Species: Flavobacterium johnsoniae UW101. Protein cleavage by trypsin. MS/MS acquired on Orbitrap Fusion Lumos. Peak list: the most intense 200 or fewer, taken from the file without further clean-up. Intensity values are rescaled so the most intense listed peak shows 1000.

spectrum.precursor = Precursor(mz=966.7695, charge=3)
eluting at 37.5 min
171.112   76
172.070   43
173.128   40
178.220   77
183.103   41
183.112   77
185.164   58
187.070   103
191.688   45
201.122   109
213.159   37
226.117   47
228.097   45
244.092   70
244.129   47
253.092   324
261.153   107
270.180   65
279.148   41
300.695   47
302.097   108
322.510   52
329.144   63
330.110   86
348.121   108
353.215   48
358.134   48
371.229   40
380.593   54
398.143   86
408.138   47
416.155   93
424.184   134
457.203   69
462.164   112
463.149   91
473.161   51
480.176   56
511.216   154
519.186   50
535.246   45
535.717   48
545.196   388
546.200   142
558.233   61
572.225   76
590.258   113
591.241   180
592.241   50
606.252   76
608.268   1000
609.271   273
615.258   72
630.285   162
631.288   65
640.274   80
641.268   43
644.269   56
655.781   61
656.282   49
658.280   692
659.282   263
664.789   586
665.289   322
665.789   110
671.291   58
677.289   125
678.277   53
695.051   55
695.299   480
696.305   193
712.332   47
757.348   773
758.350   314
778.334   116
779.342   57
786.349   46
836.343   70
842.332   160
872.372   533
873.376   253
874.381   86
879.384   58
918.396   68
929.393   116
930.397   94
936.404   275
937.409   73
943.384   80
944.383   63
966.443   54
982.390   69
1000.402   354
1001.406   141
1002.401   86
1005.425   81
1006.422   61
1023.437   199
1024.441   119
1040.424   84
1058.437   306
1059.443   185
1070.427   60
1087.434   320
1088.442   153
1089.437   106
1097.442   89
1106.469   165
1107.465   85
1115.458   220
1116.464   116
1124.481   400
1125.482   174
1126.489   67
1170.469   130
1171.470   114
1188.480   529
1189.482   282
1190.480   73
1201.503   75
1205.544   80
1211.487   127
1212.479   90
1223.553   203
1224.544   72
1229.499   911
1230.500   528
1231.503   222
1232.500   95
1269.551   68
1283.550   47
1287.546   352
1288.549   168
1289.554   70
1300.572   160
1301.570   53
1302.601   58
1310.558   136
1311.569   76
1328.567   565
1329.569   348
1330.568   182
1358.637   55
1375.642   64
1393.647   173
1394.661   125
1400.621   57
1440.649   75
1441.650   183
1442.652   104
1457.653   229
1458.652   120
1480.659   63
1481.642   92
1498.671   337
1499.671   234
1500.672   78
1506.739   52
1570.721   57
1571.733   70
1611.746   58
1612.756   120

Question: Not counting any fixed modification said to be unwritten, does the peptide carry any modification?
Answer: Yes, list oxidation on M21 and dioxidation on M25.

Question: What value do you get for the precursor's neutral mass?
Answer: The expression (m/z − 1.00728) × 3 evaluates to 2897.287 Da.

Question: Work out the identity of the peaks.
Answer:
y2: 261.153
y3: 424.184
y4: 511.216
y5: 608.268
y6: 695.299
y7: 842.332
y8: 943.384
y9: 1000.402
y10: 1087.434
y11: 1188.480
y12: 1287.546
y13: 1400.621
y14: 1457.653
b2: 253.092
b3: 416.155
b4: 545.196
b5: 658.280
b6: 757.348
b7: 872.372
b8: 929.393
b9: 1058.437
b10: 1115.458
b10^2: 558.233
b11: 1229.499
b11^2: 615.258
b12: 1328.567
b12^2: 664.789
b13: 1441.650
b14: 1498.671
b15: 1611.746
y2-NH3: 244.129
y5-H2O: 590.258
y5-NH3: 591.241
y6-H2O: 677.289
y6-NH3: 678.277
y7-CH4SO: 778.334
y8-CH4SO: 879.384
y9-CH4SO: 936.404
y9-H2O: 982.390
y10-CH4SO: 1023.437
y11-CH4SO: 1124.481
y11-H2O: 1170.469
y12-CH4SO: 1223.553
y14-CH4SO: 1393.647
y15-CH4SO: 1506.739
b3-H2O: 398.143
b5-H2O: 640.274
b9-H2O: 1040.424
b10-H2O: 1097.442
b11-H2O: 1211.487
b11-H2O^2: 606.252
b12-H2O: 1310.558
b12-H2O^2: 655.781
b14-H2O: 1480.659
b14-NH3: 1481.642
a5: 630.285
a11: 1201.503
a12: 1300.572
int IG: 171.112
int GN: 172.070
int VT-CO: 173.128
int VT-H2O: 183.112
int IV-CO: 185.164
int GE: 187.070
int VT: 201.122
int IV: 213.159
int GEG: 244.092
int VIG: 270.180
int DGE: 302.097
int PSM(diox)-H2O: 330.110
int PSM(diox): 348.121
int GEGN: 358.134
int GIVT: 371.229
int DYE: 408.138
int PSM(diox)N: 462.164
b4 isotope: 546.200
y5-NH3 isotope: 592.241
y5 isotope: 609.271
a5 isotope: 631.288
b12-H2O^2 isotope: 656.282
b5 isotope: 659.282
b12^2 isotope: 665.289
b12^2 2nd isotope: 665.789
y6 isotope: 696.305
b6 isotope: 758.350
y7-CH4SO isotope: 779.342
b7 isotope: 873.376
b7 2nd isotope: 874.381
b8 isotope: 930.397
y9-CH4SO isotope: 937.409
y8 isotope: 944.383
y9 isotope: 1001.406
y10-CH4SO isotope: 1024.441
b9 isotope: 1059.443
y10 isotope: 1088.442
y10 2nd isotope: 1089.437
b10 isotope: 1116.464
y11-CH4SO isotope: 1125.482
y11-CH4SO 2nd isotope: 1126.489
y11-H2O isotope: 1171.470
y11 isotope: 1189.482
y11 2nd isotope: 1190.480
b11 isotope: 1230.500
b11 2nd isotope: 1231.503
b11 3rd isotope: 1232.500
y12 isotope: 1288.549
y12 2nd isotope: 1289.554
a12 isotope: 1301.570
b12-H2O isotope: 1311.569
b12 isotope: 1329.569
b12 2nd isotope: 1330.568
y14-CH4SO isotope: 1394.661
b13 isotope: 1442.652
y14 isotope: 1458.652
b14 isotope: 1499.671
b14 2nd isotope: 1500.672

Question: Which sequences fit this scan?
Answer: HDYEIVDGEGNVIGIVTSGTM(ox)SPSM(diox)NK (prob. 90%)

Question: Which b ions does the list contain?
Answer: b2, b3, b4, b5, b6, b7, b8, b9, b10, b11, b12, b13, b14 and b15.

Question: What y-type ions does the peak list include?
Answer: y2, y3, y4, y5, y6, y7, y8, y9, y10, y11, y12, y13 and y14.

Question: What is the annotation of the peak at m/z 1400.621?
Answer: Identity of m/z 1400.621: y13 - the last 13 residues (IVTSGTMSPSMNK), charge 1+.